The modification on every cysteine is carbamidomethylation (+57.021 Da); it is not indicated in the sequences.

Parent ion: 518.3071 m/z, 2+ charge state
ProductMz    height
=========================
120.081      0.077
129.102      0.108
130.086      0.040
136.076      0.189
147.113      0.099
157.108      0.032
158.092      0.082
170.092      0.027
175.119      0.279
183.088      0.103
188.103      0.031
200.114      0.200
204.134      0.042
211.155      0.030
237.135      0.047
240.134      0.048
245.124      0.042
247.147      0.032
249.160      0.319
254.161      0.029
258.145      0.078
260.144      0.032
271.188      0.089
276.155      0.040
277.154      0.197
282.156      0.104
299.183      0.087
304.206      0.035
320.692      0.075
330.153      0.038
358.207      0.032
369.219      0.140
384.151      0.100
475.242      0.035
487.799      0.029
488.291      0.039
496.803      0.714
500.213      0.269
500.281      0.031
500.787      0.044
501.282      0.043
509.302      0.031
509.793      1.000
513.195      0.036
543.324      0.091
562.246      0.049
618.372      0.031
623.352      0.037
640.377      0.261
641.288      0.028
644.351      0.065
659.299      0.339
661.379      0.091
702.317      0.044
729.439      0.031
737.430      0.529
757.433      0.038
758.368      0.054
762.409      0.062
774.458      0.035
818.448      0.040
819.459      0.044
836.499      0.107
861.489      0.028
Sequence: (carb)-RVPPPALSR
Estimated probability: 0.99
Not ruled out: nothing close
PTMs: carbamylation on the N-terminus | Formula: C45H78N16O12 | Monoisotopic mass: 1034.5985 Da | Mass error: +1.1 ppm | Share of listed intensity explained: 49% | Cleavages seen: 7 of 8 | Neutral mass: 1034.600 Da | Order not fixed by the main ion series: P5-A6
Peak annotations:
157.108,y1-18
158.092,y1-17
175.119,y1
200.114,b1
245.124,y2-17
247.147,b4^2
271.188,a2
282.156,b2-17
299.183,b2
320.692,y6^2
358.207,y3-17
369.219,y7^2
509.302,precursor-18^2
509.793,precursor-17^2
543.324,y5
623.352,y6-17
640.377,y6
644.351,b6-17
661.379,b6
737.430,y7
757.433,b7-17
774.458,b7
836.499,y8
861.489,b8

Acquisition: This sample is of Homo sapiens origin. The sample: clinical group: histologically normal; time: adult; material: CD4+ T cells; extract: basic reversed-phase peptide fractionation; method: basic reversed-phase fractionation, LTQ Orbitrap Elite; fraction: 15. The peptides result from digestion with trypsin. Spectra were acquired by HCD fragmentation.